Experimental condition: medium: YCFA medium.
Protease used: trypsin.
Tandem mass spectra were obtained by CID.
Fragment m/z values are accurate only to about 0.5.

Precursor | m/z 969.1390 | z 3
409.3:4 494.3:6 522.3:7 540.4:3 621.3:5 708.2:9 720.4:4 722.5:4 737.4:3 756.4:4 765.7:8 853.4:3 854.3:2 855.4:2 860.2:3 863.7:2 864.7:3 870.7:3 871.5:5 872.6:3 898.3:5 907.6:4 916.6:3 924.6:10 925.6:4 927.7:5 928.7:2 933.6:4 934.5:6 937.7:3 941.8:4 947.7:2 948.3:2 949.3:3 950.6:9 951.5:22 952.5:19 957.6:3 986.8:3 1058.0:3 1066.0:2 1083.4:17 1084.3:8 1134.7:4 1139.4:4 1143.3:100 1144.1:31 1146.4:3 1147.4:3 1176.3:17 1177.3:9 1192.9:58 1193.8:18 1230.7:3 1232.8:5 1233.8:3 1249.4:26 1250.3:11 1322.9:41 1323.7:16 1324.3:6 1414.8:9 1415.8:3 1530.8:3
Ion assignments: 1143.3 y20²⁺ | 1192.9 y21²⁺ | 1322.9 y23²⁺ | 1249.4 y22²⁺ | 708.2 y12²⁺ | 1414.8 y12 | 765.7 y13²⁺ | 522.3 b4 | 934.5 b8 | 494.3 a4 | 621.3 b5 | 409.3 b3 | 1415.8 y12 M+1 | 986.8 y17²⁺ | 916.6 b8-H2O
Best match: NM(ox)FIVPTDEELAN(deam)FKPDFVVYNASK
Certainty: possible
Also possible: NM(ox)FIVPTDEELANFKPDFVVYN(deam)ASK - unlikely
Observed mass: 2904.395 Da